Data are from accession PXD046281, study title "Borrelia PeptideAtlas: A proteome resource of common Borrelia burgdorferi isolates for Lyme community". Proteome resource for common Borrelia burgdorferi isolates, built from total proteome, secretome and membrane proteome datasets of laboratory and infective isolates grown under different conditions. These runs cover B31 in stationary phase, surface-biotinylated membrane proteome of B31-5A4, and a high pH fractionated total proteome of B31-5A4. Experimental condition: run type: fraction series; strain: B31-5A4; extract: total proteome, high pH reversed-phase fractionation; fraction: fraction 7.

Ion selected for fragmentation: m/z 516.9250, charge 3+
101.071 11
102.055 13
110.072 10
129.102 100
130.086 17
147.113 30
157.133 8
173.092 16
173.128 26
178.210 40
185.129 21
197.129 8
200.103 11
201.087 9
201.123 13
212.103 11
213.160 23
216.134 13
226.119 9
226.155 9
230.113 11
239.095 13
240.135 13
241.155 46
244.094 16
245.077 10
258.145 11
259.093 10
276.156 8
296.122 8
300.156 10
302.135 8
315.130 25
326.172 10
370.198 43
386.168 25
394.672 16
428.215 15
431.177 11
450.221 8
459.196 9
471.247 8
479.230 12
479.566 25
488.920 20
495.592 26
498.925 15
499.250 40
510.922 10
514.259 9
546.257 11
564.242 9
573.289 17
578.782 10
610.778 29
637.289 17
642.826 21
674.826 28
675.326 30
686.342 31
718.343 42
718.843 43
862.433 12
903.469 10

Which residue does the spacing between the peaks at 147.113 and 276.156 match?
It works out to 129.043, which fits glutamate (E) (residue mass 129.043).

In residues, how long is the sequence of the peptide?
It contains 13 residues.

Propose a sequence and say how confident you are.
1) LSKEDNPKDM(ox)VEK (99%)

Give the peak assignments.
102.06 (imm. E), 129.10 (y1-H2O), 130.09 (y1-NH3), 147.11 (y1), 173.13 (a2), 201.12 (b2), 258.15 (y2-H2O), 276.16 (y2), 450.22 (y11+++), 479.23 (y12+++), 495.59 (precursor-CH4SO+++), 510.92 (precursor-H2O+++), 514.26 (b9++), 546.26 (y9++), 573.29 (b5), 578.78 (y10-CH4SO++), 610.78 (y10++), 637.29 (y5), 642.83 (y11-CH4SO++), 674.83 (y11++), 675.33 (y11++ M+1), 686.34 (y12-CH4SO++), 718.34 (y12++), 718.84 (y12++ M+1), 862.43 (y7)